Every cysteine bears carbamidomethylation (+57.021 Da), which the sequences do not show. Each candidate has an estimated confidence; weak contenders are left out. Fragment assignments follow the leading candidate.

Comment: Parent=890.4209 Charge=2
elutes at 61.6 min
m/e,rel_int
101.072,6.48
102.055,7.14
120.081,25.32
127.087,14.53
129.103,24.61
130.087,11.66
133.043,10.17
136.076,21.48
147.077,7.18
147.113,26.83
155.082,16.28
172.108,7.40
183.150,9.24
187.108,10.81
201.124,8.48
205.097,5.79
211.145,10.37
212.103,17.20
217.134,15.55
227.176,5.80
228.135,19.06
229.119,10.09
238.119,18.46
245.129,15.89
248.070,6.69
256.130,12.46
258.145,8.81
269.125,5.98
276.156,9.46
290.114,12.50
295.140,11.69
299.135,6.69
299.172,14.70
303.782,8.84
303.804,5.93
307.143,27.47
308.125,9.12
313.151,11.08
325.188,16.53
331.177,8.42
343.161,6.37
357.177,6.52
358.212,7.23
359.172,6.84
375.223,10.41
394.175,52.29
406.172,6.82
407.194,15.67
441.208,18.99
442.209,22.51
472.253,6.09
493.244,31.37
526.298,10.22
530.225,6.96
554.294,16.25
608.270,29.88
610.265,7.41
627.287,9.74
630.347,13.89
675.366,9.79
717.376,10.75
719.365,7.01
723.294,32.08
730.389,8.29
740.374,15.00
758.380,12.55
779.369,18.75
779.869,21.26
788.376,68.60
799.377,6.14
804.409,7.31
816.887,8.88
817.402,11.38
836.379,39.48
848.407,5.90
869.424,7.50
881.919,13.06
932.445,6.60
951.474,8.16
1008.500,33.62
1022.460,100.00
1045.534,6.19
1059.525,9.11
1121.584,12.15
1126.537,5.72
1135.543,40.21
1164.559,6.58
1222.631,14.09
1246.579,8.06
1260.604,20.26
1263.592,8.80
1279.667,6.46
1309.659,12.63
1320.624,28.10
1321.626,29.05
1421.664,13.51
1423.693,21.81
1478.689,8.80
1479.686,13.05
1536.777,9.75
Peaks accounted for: 147.11 (y(1)), 307.14 (y(2)), 394.18 (y(3)), 493.24 (y(4)), 608.27 (y(5)), 723.29 (y(6)), 836.38 (y(7)), 1022.46 (y(8)), 1135.54 (y(9)), 1263.59 (y(10)), 1320.62 (y(11)), 1421.66 (y(12)), 1478.69 (y(13)), 788.38 (y(14)^2+), 816.89 (y(15)^2+), 205.10 (b(2)), 359.17 (b(4)), 758.38 (b(8)), 129.10 (y(1)-H2O), 130.09 (y(1)-NH3), 290.11 (y(2)-NH3), 1246.58 (y(10)-NH3), 779.37 (y(14)-H2O^2+), 779.87 (y(14)-NH3^2+), 442.21 (b(5)-H2O), 627.29 (b(7)-H2O), 740.37 (b(8)-H2O), 331.18 (a(4)), 730.39 (a(8)), 127.09 (int GP-CO), 155.08 (int GP), 187.11 (int VS), 201.12 (int LD-CO), 212.10 (int GPG), 229.12 (int LD), 238.12 (int PGT-H2O), 248.07 (int SC), 256.13 (int PGT), 299.17 (int GQI), 313.15 (int GPGT), 441.21 (int PGTGQ), 530.23 (int WLDD), 554.29 (int PGTGQI), 101.07 (imm(Q)), 120.08 (imm(F)), 133.04 (imm(C(cam))), 1321.63 (y(11) isotope), 1479.69 (y(13) isotope)
Interpretation: FGPGTGQIWLDDVSCK [confident]
Modified residues: only the fixed ones
Elemental formula: C79H118N20O25S
Calculated mass: 1778.8298 Da
Intensity explained: 64%

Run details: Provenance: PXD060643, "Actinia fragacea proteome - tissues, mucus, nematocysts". The sample material stems from Actinia fragacea. The protease here was trypsin. Fragment spectra were generated by HCD and measured on Q Exactive HF.